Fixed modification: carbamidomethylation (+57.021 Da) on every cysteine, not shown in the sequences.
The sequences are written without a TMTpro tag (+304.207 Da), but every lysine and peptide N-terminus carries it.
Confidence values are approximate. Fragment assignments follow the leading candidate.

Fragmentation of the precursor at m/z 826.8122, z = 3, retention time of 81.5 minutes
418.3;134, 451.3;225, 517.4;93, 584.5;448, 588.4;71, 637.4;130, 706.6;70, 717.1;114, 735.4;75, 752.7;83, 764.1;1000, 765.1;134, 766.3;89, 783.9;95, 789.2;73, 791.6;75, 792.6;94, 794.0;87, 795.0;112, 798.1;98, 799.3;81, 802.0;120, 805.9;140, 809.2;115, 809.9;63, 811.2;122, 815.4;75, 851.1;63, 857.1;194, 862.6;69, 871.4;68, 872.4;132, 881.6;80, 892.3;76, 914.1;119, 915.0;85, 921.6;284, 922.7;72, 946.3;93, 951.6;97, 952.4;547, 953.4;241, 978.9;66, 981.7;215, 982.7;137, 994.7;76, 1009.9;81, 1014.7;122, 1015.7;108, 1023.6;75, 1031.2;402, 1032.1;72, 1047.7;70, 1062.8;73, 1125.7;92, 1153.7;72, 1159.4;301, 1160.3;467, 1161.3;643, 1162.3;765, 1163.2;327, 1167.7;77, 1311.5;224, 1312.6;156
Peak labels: b1 (418.3) | y1 (451.3) | b2 (517.4) | b5²⁺ (584.5) | b3 (588.4) | y2 (637.4) | b7²⁺ (706.6) | b4 (735.4) | b8²⁺ (764.1) | y3 (766.3) | b9²⁺ (792.6) | b10²⁺ (857.1) | y9²⁺ (872.4) | b11²⁺ (921.6) | y10²⁺ (946.3) | y5 (952.4) | y5+i (953.4) | y11²⁺ (981.7) | b12²⁺ (1014.7) | y12²⁺ (1031.2) | b5 (1167.7) | y8 (1311.5) | y8+i (1312.6)
Matches:
1) IVAFKPFDGEEWK [99%]
PTMs: only the fixed ones
Organism: Homo sapiens
Residues the ladder does not order: P6-F7

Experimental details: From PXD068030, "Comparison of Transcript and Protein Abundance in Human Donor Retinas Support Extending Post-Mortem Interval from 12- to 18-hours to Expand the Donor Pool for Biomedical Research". Sample: Homo sapiens. The sample: material: retina (macular punch inferior to fovea); mixed in multiplex: post-mortem interval 12 h and 18 h, 7 donors; fraction: high pH fraction 35% acetonitrile. For digestion, trypsin was used. Fragmentation by CID; spectra measured on Orbitrap Eclipse. Fragment m/z values are accurate only to about 0.5.